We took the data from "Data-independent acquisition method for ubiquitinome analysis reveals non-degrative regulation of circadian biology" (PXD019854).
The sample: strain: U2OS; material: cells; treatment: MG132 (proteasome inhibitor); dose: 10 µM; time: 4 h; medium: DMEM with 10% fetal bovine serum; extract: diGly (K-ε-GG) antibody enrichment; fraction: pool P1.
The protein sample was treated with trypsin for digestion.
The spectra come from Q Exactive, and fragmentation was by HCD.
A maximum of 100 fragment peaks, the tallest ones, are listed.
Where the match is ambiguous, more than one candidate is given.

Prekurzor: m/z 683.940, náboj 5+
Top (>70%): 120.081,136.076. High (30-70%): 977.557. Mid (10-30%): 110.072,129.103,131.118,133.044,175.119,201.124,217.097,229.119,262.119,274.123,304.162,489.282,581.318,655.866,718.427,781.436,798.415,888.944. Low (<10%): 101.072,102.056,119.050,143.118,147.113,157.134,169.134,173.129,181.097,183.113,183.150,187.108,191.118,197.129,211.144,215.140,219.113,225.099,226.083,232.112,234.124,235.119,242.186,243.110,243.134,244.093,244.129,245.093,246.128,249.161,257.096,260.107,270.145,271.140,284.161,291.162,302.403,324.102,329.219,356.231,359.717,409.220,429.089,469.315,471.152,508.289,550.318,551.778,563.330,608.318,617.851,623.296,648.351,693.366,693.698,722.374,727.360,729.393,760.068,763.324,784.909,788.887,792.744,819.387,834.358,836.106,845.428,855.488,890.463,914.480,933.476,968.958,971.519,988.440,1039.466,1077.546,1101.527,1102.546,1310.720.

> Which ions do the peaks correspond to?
{"y1": 175.12, "y3": 409.22, "y4": 508.29, "y6": 718.43, "y6^2": 359.72, "y7": 855.49, "y9": 1102.55, "y9^2": 551.78, "y10^2": 608.32, "y11^2": 729.39, "y16^3": 693.37, "y17^3": 722.37, "y18^3": 760.07, "y19^3": 798.42, "y20^3": 836.11, "y21^3": 890.46, "y22^3": 933.48, "b2": 262.12, "y12-NH3^2": 784.91, "b2-NH3": 245.09, "a2": 234.12, "Q immonium": 101.07, "E immonium": 102.06, "H immonium": 110.07, "F immonium": 120.08, "C(cam) immonium": 133.04, "Y immonium": 136.08, "y16^3 M+1": 693.70}

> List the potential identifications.
#1 FNQDLEYLDLSHNQLQK[GG]ISC[Carbamidomethyl]HPIVSFR: 90%

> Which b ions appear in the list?
b2.